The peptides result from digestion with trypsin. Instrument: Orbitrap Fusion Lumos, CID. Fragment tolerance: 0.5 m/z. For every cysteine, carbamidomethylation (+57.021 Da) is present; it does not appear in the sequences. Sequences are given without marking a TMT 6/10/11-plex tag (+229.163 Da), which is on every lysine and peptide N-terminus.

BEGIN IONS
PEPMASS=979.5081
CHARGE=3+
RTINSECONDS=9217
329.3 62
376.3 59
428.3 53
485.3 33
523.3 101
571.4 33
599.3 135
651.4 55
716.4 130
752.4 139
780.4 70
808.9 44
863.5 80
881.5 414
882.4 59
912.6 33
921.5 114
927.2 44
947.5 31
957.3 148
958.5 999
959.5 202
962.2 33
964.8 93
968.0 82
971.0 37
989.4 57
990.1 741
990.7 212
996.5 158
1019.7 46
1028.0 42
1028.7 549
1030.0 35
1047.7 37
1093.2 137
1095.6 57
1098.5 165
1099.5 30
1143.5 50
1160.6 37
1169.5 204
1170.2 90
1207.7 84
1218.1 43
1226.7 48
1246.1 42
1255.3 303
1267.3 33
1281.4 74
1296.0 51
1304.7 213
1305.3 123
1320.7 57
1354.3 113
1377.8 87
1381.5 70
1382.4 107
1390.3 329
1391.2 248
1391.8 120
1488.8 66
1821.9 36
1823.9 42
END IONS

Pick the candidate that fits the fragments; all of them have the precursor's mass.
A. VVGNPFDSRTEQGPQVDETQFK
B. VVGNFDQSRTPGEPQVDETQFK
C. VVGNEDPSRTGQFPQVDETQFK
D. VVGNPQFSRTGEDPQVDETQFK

VVGNPFDSRTEQGPQVDETQFK, option A. Matched b and y ions by option: 30 for A, 25 for B, 26 for C and 24 for D.

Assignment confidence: 99%
Ions assigned: y1 at 376.3, y2 at 523.3, y3 at 651.4, y4 at 752.4, y5 at 881.5, y6 at 996.5, y7 at 1095.6, y9 at 1320.7, y10 at 1377.8, y15²⁺ at 990.1, y16²⁺ at 1047.7, y18²⁺ at 1169.5, y19²⁺ at 1226.7, y20²⁺ at 1255.3, y21²⁺ at 1304.7, b1 at 329.3, b2 at 428.3, b3 at 485.3, b4 at 599.3, b7 at 958.5, b11²⁺ at 716.4, b15²⁺ at 921.5, b16²⁺ at 971.0, b17²⁺ at 1028.7, b18²⁺ at 1093.2, b19²⁺ at 1143.5, b20²⁺ at 1207.7, b21²⁺ at 1281.4, y5-H2O at 863.5, y11-NH3 at 1488.8, y18-H2O²⁺ at 1160.6, y20-H2O²⁺ at 1246.1, b15-H2O at 1823.9, b15-H2O²⁺ at 912.6, a4 at 571.4, y5+i at 882.4, b7+i at 959.5